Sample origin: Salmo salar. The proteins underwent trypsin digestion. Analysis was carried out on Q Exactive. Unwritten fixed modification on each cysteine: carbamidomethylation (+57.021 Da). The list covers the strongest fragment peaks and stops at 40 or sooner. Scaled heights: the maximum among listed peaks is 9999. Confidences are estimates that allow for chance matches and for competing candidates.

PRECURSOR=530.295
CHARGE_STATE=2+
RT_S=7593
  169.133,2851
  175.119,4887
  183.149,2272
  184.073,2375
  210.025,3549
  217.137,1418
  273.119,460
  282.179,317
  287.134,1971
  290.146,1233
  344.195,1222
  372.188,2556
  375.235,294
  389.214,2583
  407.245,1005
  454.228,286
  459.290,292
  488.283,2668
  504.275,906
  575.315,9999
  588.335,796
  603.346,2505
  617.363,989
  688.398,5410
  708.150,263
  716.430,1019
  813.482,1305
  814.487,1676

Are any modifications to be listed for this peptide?
Yes, modified as follows: cyclisation to pyroglutamate on the N-terminus.

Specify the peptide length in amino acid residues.
It contains 9 residues.

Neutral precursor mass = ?
1058.575 Da = 2 × (m/z − 1.00728).

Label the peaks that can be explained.
175.12 y1
290.15 y2
389.21 y3
488.28 y4
575.32 y5
688.40 y6
372.19 b3
273.12 y2-NH3
344.20 a3

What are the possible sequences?
  (-17.03)-QFILSVVDR 99%